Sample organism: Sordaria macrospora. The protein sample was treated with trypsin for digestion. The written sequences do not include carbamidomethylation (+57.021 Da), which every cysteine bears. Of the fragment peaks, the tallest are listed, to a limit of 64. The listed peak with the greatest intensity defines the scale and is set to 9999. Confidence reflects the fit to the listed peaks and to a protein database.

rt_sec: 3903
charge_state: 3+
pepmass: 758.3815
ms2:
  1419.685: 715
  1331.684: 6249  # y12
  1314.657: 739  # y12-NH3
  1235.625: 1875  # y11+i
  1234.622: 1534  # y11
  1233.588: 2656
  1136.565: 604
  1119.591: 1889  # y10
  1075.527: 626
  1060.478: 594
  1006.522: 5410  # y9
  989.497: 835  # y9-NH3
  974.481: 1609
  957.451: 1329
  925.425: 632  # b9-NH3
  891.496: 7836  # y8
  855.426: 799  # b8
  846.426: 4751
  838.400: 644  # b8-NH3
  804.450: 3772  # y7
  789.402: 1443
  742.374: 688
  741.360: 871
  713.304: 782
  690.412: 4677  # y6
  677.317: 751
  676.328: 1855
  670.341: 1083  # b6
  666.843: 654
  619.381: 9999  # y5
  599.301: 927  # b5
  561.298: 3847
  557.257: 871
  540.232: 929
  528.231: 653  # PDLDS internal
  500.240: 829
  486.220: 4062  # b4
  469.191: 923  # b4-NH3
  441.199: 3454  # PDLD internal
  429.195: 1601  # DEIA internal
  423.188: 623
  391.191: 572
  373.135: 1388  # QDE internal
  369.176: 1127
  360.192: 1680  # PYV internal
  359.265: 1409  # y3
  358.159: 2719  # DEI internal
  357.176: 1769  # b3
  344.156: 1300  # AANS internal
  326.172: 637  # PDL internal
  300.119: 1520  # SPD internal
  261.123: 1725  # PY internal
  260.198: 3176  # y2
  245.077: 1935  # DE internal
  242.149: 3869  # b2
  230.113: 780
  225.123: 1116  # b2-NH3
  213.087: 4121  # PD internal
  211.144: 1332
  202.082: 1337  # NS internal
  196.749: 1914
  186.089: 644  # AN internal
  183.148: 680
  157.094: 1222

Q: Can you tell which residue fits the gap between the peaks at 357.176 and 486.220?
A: Observed difference: 129.044. Matching residue: glutamate (E). Residue mass: 129.043.

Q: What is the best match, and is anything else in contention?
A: LQDEIAANSPDLDSNAPYVLK, 99%

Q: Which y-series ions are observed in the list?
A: y2, y3, y5, y6, y7, y8, y9, y10, y11 and y12.